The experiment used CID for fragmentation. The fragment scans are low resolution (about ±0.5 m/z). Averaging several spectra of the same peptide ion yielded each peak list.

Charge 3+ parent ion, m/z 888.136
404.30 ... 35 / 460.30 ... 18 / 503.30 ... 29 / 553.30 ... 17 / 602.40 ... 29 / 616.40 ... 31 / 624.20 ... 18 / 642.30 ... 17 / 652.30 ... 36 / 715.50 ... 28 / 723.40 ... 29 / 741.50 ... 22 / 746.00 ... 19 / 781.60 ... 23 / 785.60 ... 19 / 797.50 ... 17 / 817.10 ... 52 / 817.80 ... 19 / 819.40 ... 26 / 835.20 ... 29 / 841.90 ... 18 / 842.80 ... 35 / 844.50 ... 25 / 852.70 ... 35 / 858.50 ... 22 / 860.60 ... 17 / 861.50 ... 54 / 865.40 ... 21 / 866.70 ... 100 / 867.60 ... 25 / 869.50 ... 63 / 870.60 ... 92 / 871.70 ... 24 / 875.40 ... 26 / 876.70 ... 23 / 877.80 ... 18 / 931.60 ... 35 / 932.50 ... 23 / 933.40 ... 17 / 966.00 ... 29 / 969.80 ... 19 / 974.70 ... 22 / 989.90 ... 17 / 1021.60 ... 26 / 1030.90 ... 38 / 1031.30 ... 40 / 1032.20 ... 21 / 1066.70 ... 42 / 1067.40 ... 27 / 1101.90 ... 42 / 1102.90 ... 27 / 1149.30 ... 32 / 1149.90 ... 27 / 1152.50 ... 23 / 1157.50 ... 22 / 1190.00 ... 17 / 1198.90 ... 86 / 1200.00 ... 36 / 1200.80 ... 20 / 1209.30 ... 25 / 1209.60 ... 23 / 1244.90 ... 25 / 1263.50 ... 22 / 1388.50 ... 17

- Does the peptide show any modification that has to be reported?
  Negative.

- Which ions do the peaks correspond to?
  m/z 460.30: y(4)
m/z 602.40: y(6)
m/z 715.50: y(7)
m/z 844.50: y(8)
m/z 931.60: y(9)
m/z 989.90: y(19)^2
m/z 1149.30: y(22)^2
m/z 1198.90: y(23)^2
m/z 1263.50: y(24)^2
m/z 842.80: y(24)^3
m/z 746.00: b(13)^2
m/z 781.60: b(14)^2
m/z 817.10: b(15)^2
m/z 866.70: b(16)^2
m/z 974.70: b(18)^2
m/z 1031.30: b(19)^2
m/z 1066.70: b(20)^2
m/z 1209.30: b(23)^2
m/z 1244.90: b(24)^2
m/z 1101.90: b(21)^2 or y(11)
m/z 932.50: y(9) isotope

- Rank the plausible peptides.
  1. HEVGYVLGQLQHEAAVSELAATLAR, near certain

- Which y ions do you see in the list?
  y4, y6, y7, y8, y9, y19, y22, y23 and y24.

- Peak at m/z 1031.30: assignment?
  The ion b(19)^2 accounts for m/z 1031.30: the first 19 residues (HEVGYVLGQLQHEAAVSEL), charge 2+.

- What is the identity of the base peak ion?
  m/z 866.70 is due to b(16)^2, that is, the first 16 residues (HEVGYVLGQLQHEAAV), charge 2+.

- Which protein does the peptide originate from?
  Deoxyhypusine hydroxylase (Dohh, Q5PPJ4), residues 208 to 232.